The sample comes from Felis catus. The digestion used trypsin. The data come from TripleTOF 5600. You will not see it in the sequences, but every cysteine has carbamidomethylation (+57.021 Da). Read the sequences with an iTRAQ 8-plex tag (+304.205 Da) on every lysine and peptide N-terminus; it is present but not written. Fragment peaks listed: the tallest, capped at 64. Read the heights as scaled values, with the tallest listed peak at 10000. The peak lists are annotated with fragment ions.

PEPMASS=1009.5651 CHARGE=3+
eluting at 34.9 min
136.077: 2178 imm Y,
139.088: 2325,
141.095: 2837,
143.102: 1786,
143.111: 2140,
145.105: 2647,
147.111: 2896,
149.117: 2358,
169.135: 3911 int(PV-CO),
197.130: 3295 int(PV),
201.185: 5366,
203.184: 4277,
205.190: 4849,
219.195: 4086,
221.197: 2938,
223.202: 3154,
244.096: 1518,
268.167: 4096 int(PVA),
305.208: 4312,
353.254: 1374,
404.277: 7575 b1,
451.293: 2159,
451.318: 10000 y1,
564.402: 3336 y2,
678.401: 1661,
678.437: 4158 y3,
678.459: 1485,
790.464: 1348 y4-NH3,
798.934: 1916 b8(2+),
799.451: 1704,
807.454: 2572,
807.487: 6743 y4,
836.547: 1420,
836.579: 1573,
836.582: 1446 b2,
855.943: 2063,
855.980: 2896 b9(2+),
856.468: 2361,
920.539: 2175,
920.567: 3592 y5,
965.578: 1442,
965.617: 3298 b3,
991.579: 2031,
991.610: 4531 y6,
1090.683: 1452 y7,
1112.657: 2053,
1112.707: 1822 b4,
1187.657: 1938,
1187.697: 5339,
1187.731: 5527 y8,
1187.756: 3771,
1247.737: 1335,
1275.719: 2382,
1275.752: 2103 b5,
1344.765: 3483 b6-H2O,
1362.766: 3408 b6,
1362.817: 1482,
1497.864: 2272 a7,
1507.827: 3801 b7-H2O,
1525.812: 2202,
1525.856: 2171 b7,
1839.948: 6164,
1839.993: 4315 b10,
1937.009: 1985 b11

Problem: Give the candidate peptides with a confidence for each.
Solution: VKEFYSYANEPVAIENLK
Conf.: very strong

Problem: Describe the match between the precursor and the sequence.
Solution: The mass error is -5.2 ppm, as the calculated m/z is 1009.5704.